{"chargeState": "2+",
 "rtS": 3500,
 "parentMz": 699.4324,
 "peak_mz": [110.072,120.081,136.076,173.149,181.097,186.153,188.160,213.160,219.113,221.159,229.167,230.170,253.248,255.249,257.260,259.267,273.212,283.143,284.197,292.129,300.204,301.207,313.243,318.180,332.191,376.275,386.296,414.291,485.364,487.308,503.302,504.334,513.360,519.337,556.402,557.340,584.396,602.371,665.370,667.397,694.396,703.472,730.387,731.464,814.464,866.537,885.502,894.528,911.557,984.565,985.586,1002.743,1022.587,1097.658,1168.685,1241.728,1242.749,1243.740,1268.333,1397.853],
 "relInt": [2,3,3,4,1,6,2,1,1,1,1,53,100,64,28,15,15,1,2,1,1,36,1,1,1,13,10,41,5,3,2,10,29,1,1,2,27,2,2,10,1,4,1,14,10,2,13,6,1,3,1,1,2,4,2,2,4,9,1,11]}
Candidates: {"[TMT6plex]-ALVAFYQK[TMT6plex]": "very strong"}
Modifications: a TMT 6/10/11-plex tag on the N-terminus and a TMT 6/10/11-plex tag on K8; Elemental formula: C62[13C]8H110N12[15N]2O15; Calculated mass: 1396.8484 Da; Precursor error: +1.3 ppm; Bonds covered: 7 of 7; Observed mass: 1396.850 Da
Fragment matches: 376.275 y1, 504.334 y2, 667.397 y3, 814.464 y4, 885.502 y5, 984.565 y6, 1097.658 y7, 301.207 b1, 414.291 b2, 513.360 b3, 584.396 b4, 731.464 b5, 894.528 b6, 1022.587 b7, 487.308 y2-NH3, 273.212 a1, 386.296 a2, 485.364 a3, 556.402 a4, 703.472 a5, 866.537 a6, 1397.853 p, 213.160 int(LV), 219.113 int(AF), 284.197 int(LVA), 292.129 int(YQ), 318.180 int(VAF), 120.081 immonium F, 136.076 immonium Y, 230.170 tag ion

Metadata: The origin of the sample is Lathyrus oleraceus subsp. oleraceus. Recorded for this sample: material: seed protein isolate. The digestion used trypsin. Spectra were acquired on Q Exactive.